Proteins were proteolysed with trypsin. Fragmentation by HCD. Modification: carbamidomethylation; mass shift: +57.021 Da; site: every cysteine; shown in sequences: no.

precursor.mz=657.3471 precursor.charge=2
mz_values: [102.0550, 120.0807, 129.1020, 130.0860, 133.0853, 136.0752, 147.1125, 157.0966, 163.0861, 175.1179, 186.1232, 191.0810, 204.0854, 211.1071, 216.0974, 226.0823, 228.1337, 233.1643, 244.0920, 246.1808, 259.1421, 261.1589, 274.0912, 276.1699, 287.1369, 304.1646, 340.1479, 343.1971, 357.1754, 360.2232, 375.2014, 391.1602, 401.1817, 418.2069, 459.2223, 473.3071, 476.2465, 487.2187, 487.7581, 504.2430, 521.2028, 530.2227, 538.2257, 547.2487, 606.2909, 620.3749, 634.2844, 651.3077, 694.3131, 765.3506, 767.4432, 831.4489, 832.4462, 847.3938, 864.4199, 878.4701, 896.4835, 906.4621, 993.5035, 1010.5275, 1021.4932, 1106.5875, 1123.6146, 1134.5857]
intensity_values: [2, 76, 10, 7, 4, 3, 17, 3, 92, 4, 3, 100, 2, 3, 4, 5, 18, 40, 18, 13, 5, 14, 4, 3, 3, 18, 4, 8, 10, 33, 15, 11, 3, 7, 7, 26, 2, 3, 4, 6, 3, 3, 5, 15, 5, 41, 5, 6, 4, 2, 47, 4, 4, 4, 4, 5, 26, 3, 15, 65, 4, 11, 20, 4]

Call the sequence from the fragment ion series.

Since the precursor at m/z 657.3471 has charge 2+, its neutral mass is 1312.680 Da.

y series | from C-terminus | start H2O + H+ (19.018):
y1 147.1125: +128.0947 = K
y2 246.1808: +99.0683 = V
y3 360.2232: +114.0424 = N
y4 473.3071: +113.0839 = L/I
y5 620.3749: +147.0678 = F
y6 767.4432: +147.0683 = F
y7 896.4835: +129.0403 = E
y8 1010.5275: +114.0440 = N
y9 1123.6146: +113.0871 = L/I
Last y ion to MH+: 190.07 = F with the terminal +43.01

The b series goes from the N-terminus, and its starting value is a proton (1.007):
b1 191.0810: +190.0737 = F with the terminal +43.01
b2 304.1646: +113.0836 = L/I
b3 418.2069: +114.0423 = N
b4 547.2487: +129.0418 = E
b5 694.3131: +147.0644 = F

Assigned peptide (+43.01)-FLNEFFLNVK, theoretical mass 1312.682 Da. The ladders do not distinguish L from I.

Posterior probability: 99%
Interpreted peaks:
- b1, 191.0810
- a1, 163.0861
- immonium F, 120.0807
- y8, 1010.5275
- y6, 767.4432
- y5, 620.3749
- int. FL-CO, 233.1643
- y3, 360.2232
- y4, 473.3071
- y7, 896.4835
- y9, 1123.6146
- int. NE, 244.0920
- b2, 304.1646
- int. LN, 228.1337
- y1, 147.1125
- b4, 547.2487
- int. FLN, 375.2014
- y8-NH3, 993.5035
- int. FL, 261.1589
- y2, 246.1808
- int. NEF, 391.1602
- y9-NH3, 1106.5875
- int. LNE, 357.1754
- y1-H2O, 129.1020
- y3-NH3, 343.1971
- b3, 418.2069
- y1-NH3, 130.0860
- int. LNEF, 504.2430
- int. NE-H2O, 226.0823
- int. NEFF, 538.2257
- y7-H2O, 878.4701
- int. NE-CO, 216.0974
- b5, 694.3131
- b4-NH3, 530.2227
- b3-NH3, 401.1817
- a2, 276.1699
- immonium E, 102.0550